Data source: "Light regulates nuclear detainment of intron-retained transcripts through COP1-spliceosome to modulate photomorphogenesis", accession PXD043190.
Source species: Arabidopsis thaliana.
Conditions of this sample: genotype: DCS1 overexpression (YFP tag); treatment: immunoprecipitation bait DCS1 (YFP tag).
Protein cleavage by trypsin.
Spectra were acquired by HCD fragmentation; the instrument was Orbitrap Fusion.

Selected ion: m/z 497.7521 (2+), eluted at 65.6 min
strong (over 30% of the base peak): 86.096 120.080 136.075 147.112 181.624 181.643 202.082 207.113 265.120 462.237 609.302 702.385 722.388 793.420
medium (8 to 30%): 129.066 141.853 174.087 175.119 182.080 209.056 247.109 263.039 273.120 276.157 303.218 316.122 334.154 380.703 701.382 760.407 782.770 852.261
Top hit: NSALFWEK 0.99
Modified residues: none | Chemical formula: C47H67N11O13 | Matched intensity: 48% | Bonds covered: 6 of 7 | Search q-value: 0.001
Peaks accounted for:
86.096  Imm-L/I
609.302  y4
462.237  y3
120.080  Imm-F
722.388  y5
147.112  y1
202.082  b2
793.420  y6
273.120  b3
276.157  y2
334.154  internal FW
174.087  a2